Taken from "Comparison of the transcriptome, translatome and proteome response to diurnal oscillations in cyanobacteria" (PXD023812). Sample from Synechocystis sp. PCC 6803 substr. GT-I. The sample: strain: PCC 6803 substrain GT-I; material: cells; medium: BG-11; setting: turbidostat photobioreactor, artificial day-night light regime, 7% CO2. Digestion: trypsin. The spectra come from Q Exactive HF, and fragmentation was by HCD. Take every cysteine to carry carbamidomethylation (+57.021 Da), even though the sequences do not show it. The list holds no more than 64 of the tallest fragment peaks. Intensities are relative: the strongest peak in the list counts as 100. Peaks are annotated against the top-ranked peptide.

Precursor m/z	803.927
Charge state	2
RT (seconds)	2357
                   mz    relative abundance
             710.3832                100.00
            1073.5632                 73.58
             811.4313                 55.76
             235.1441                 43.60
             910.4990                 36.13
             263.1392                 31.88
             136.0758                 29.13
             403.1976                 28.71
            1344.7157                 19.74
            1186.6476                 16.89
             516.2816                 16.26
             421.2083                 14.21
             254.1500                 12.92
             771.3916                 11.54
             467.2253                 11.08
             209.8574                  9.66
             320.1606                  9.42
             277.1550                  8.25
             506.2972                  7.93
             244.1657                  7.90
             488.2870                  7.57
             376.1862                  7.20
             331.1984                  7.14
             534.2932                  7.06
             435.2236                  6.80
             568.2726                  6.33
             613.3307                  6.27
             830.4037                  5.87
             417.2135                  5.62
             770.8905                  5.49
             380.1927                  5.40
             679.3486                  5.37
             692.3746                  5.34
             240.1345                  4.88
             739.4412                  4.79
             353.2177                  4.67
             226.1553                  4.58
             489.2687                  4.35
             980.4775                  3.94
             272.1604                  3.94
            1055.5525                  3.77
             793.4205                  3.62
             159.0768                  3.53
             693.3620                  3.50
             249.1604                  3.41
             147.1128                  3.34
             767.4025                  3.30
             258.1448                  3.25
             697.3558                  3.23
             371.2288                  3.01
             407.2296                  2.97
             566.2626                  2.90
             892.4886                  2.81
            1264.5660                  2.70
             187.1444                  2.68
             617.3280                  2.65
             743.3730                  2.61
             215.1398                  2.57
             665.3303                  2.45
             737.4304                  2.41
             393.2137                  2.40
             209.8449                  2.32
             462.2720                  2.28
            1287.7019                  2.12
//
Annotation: y1 at 147.1128 | y2 at 244.1657 | y3 at 331.1984 | y5 at 516.2816 | y6 at 613.3307 | y7 at 710.3832 | y8 at 811.4313 | y9 at 910.4990 | y10 at 1073.5632 | y11 at 1186.6476 | y12 at 1287.7019 | y13 at 1344.7157 | b2 at 263.1392 | b3 at 320.1606 | b4 at 421.2083 | b5 at 534.2932 | b6 at 697.3558 | y2-H2O at 226.1553 | y7-H2O at 692.3746 | y7-NH3 at 693.3620 | y8-H2O at 793.4205 | y9-H2O at 892.4886 | y10-H2O at 1055.5525 | b4-H2O at 403.1976 | b6-H2O at 679.3486 | a2 at 235.1441 | a4 at 393.2137 | a5 at 506.2972 | internal GT at 159.0768 | internal TI-CO at 187.1444 | internal TI at 215.1398 | internal VGT-H2O at 240.1345 | internal IY-CO at 249.1604 | internal GTI-H2O at 254.1500 | internal VGT at 258.1448 | internal GTI at 272.1604 | internal IY at 277.1550 | internal VGTI at 371.2288 | internal PPNA at 380.1927 | internal GTIY at 435.2236 | internal PPNAS at 467.2253 | Y immonium at 136.0758
Best match: YVGTIYVTPPNASPK (prob. 99%)
Modified residues: none
Monoisotopic mass: 1605.8403 Da
Cleavages seen: 12 of 14
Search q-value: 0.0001
Species: Synechocystis sp.
Order not shown by the fragments: Y1-V2, N11-A12